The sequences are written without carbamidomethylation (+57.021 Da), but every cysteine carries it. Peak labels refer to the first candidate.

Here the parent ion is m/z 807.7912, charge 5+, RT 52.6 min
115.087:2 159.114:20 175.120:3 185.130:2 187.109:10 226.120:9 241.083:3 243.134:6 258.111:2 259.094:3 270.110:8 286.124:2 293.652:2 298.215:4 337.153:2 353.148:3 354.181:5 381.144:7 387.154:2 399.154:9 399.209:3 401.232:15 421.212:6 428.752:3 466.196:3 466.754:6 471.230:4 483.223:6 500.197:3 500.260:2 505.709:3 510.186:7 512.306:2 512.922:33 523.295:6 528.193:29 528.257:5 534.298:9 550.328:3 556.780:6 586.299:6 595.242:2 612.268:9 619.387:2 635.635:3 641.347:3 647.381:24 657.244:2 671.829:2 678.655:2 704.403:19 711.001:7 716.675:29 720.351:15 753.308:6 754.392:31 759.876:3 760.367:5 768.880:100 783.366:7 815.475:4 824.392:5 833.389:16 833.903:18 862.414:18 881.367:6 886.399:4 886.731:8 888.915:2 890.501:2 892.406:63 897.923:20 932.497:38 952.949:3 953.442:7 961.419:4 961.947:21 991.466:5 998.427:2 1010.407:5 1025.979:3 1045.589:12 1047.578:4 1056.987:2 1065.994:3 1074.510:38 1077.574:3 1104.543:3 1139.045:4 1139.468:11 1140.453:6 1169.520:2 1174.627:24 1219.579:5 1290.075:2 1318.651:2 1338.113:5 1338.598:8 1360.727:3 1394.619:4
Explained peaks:
m/z 768.880: y14^2
m/z 892.406: y24^3
m/z 1074.510: y19^2
m/z 512.922: y14^3
m/z 754.392: y7
m/z 716.675: y19^3
m/z 647.381: internal PPPELI
m/z 961.947: y17^2
m/z 897.923: y16^2
m/z 159.114: a2
m/z 720.351: y13^2
m/z 187.109: b2
m/z 534.298: internal PPPEL
m/z 612.268: internal PQQEE
m/z 399.154: internal EPGD
m/z 226.120: internal PQ
m/z 270.110: internal PGD
m/z 953.442: y17-NH3^2
m/z 421.212: internal PPPE
m/z 586.299: y5
m/z 556.780: y10^2
m/z 243.134: internal EL
m/z 483.223: internal EPQQ
m/z 354.181: internal PQQ
m/z 824.392: y15-H2O^2
m/z 1338.113: y24^2
m/z 760.367: y14-NH3^2
m/z 815.475: b8-H2O
m/z 471.230: y4-H2O
m/z 1065.994: y19-NH3^2
m/z 1360.727: b13
m/z 259.094: internal EE
m/z 175.120: y1
m/z 550.328: internal PPELI
m/z 759.876: y14-H2O^2
m/z 399.209: internal IGPM
m/z 1025.979: y18^2
m/z 952.949: y17-H2O^2
m/z 241.083: internal EE-H2O
m/z 890.501: b9
m/z 888.915: y16-H2O^2
m/z 286.124: internal GPM
m/z 387.154: internal QEE
m/z 293.652: y5^2
m/z 671.829: y12^2
m/z 258.111: internal QE
Top candidate: SVPPPELIGPMLEPGDEEPQQEEPPTESRDPAPGQER, probability 90%
Mods: none
Monoisotopic mass: 4033.8851 Da
Mass error: +8.5 ppm
Share of listed intensity explained: 60%
Bonds covered: 14 of 36
Source protein: X antigen family member 3 (XAGE3, Q8WTP9)
Order not shown by the fragments: S1-V2, P3-G9, P10-E13, P14-E18, T26-E27, S28-D30, P31-A32, P33-E36

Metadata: The sample was sourced from Homo sapiens. Digest: trypsin. The technique used to fragment the peptides was HCD.